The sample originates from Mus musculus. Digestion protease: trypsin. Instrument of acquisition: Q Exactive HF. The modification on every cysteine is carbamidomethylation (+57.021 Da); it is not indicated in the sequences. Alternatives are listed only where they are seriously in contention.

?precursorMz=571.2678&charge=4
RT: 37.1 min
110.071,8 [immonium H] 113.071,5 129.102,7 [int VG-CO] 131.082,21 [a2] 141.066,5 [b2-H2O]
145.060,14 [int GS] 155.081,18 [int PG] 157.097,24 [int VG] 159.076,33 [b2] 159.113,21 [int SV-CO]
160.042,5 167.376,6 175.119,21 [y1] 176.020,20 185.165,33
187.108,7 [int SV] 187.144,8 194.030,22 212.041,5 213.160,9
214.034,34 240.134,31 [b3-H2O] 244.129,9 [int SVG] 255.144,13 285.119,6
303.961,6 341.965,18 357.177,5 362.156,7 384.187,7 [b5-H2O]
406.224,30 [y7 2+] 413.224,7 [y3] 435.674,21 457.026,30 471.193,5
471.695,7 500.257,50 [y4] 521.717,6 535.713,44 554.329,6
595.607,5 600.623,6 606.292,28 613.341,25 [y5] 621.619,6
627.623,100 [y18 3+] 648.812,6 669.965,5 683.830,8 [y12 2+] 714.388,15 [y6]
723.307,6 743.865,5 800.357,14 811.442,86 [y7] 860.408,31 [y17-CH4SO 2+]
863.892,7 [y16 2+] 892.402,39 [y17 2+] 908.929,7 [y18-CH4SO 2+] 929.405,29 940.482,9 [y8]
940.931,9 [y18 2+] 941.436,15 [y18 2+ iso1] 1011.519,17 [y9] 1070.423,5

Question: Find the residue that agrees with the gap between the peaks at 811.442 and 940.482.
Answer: The interval measures 129.040 and matches glutamate (E), residue mass 129.043.

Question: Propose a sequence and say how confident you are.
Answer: ASVGSPGGSSEAHM[Oxidation]AEPTLSTHR (prob. 0.99)

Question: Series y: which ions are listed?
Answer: y1, y3, y4, y5, y6, y7, y8, y9, y12, y16, y17 and y18.

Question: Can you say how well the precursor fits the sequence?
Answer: Theoretical m/z = 571.2671, thus error = +1.2 ppm.

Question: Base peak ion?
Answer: The ion y18 3+ gives the peak at m/z 627.623; it corresponds to the last 18 residues (PGGSSEAHMAEPTLSTHR), charge 3+.

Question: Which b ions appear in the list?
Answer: b2.